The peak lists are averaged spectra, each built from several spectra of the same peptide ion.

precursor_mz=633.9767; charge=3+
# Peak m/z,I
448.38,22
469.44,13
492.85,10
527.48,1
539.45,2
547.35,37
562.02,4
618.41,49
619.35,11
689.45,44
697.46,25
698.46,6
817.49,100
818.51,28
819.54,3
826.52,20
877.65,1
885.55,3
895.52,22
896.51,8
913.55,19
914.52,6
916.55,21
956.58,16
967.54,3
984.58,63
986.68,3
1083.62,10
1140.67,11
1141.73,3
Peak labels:
469.44	b4
492.85	b9^2
547.35	y5
562.02	b11-H2O^2
618.41	y6
619.35	y6 isotope
689.45	y7
697.46	b6
698.46	b6 isotope
817.49	y9
818.51	y9 isotope
826.52	b7
885.55	a8
895.52	b8-H2O
913.55	b8
914.52	b8 isotope
916.55	y10
956.58	a9
967.54	b9-NH3
984.58	b9
1083.62	b10
1140.67	b11
1141.73	b11 isotope
Call: RSPQEVESAVGAAAADDAR [0.99]
Mods: none
Elemental formula: C76H126N26O31
Calculated monoisotopic mass: 1898.9082 Da
Share of listed intensity explained: 93%
Bond coverage: 10 of 18
Residues whose order the peaks leave open: R1-Q4, E5-V6, A15-R19

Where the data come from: This sample is of Zea mays origin. Which fragmentation method? HCD. Low-resolution MS/MS; allow 0.5 m/z on fragment masses.